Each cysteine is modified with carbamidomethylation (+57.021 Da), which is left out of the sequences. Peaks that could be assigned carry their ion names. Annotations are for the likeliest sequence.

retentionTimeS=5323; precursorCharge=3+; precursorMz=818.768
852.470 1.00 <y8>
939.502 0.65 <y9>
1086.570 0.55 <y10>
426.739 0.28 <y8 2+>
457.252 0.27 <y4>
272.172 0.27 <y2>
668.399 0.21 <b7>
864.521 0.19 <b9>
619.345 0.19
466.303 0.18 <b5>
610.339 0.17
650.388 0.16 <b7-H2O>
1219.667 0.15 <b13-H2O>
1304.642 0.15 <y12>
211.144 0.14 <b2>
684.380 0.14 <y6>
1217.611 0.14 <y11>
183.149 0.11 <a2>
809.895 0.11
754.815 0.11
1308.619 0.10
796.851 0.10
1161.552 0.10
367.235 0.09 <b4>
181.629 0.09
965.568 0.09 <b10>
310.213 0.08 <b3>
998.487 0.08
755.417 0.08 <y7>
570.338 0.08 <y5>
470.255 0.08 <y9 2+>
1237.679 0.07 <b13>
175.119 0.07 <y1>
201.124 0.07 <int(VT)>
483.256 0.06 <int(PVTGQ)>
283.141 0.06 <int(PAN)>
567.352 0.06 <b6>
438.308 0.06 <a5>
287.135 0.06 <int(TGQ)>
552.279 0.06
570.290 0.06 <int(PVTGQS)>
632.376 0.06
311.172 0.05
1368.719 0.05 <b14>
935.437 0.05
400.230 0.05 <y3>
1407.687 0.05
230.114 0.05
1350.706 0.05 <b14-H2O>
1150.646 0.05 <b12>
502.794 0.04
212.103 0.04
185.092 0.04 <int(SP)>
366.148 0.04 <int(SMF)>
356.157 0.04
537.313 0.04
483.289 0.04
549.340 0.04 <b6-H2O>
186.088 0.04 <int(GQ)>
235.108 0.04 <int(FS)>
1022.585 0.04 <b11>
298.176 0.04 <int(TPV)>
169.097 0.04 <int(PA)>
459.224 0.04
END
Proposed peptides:
1) PLVGVTTPVTGQSMFSPANIGQPR (99%)
PTMs: none | Elemental formula: C108H176N30O33S | Calculated monoisotopic mass: 2453.2737 Da | Explained intensity: 79% | Bonds covered: 21 of 23 | Precursor neutral mass: 2453.282 Da | Termini: one end was not made by the enzyme

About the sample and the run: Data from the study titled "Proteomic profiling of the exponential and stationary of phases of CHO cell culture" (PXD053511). Taxon: Cricetulus griseus. Conditions of this sample: strain: CHO-K1GS (non-antibody producing); material: cell pellet; medium: CD FortiCHO with 4 mM L-glutamine; treatment: cycloheximide before harvest; dose: 100 µg/ml for 5 min; time: 96 h (exponential phase). The digest was prepared with trypsin. Data were collected with HCD fragmentation on Orbitrap Eclipse.